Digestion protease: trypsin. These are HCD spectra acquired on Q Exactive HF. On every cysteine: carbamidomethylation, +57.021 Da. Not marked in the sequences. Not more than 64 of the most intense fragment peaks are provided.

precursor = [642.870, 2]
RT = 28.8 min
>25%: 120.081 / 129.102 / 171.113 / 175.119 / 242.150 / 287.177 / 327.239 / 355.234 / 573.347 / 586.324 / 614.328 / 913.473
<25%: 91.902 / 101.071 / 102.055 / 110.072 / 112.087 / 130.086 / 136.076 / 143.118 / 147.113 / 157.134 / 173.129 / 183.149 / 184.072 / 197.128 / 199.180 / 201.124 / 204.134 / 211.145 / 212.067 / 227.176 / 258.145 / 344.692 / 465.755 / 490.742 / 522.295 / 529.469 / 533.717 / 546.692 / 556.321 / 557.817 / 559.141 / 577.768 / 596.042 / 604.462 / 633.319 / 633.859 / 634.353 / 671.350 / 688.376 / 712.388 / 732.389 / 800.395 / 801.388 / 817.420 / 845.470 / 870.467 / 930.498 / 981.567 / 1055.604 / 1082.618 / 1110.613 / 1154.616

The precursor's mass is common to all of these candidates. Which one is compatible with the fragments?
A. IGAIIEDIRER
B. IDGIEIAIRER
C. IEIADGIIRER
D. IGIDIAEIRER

Selected: A, IGAIIEDIRER. Number of matched b and y ions: 16 for A, 6 for B, 6 for C and 8 for D.

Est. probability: 0.99
Explained peaks: 175.119 is y1 | 573.347 is y4 | 688.376 is y5 | 344.692 is y5(2+) | 817.420 is y6 | 930.498 is y7 | 465.755 is y7(2+) | 522.295 is y8(2+) | 557.817 is y9(2+) | 586.324 is y10(2+) | 171.113 is b2 | 242.150 is b3 | 355.234 is b4 | 712.388 is b7 | 981.567 is b9 | 1110.613 is b10 | 556.321 is y4-NH3 | 671.350 is y5-NH3 | 800.395 is y6-NH3 | 913.473 is y7-NH3 | 1154.616 is y10-NH3 | 143.118 is a2 | 327.239 is a4 | 1082.618 is a10 | 633.859 is p-H2O(2+) | 634.353 is p-NH3(2+) | 199.180 is II-CO internal | 227.176 is II internal | 102.055 is imm(E) | 112.087 is imm(R-NH3)